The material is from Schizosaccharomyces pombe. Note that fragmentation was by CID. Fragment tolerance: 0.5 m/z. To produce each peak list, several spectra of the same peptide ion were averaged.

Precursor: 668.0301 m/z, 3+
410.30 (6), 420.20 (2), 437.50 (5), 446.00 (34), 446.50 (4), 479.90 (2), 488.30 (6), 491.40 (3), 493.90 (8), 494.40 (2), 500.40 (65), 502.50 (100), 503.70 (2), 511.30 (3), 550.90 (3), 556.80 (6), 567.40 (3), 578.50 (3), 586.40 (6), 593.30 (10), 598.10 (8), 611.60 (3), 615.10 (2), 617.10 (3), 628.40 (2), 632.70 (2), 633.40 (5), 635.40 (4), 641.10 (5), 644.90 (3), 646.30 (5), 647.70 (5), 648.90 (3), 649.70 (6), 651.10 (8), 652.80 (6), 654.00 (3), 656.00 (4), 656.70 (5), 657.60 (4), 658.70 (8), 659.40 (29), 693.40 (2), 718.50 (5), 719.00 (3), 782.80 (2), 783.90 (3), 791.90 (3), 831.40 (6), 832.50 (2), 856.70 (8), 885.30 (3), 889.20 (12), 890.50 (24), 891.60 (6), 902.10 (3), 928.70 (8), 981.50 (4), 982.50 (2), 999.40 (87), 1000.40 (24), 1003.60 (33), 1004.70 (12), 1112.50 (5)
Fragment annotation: 420.20 [y4], 567.40 [y5], 831.40 [y7], 999.40 [y9], 500.40 [y9(2+)], 1112.50 [y10], 556.80 [y10(2+)], 890.50 [b9], 446.00 [b9(2+)], 1003.60 [b10], 502.50 [b10(2+)], 856.70 [b16(2+)], 928.70 [b18(2+)], 832.50 [y7 isotope], 891.60 [b9 isotope], 1000.40 [y9 isotope], 1004.70 [b10 isotope]
Best hit: RGPAPLNLAIPAYTFEGSK 99%
Mods: none
Elemental formula: C92H144N24O26
Calculated monoisotopic mass: 2001.0684 Da
Matched intensity: 65%
Cleavages seen: 7 of 18
Source protein: Cytochrome b-c1 complex subunit Rieske, mitochondrial (rip1, Q09154)
Residues: 206-224
Protein's organism: Schizosaccharomyces pombe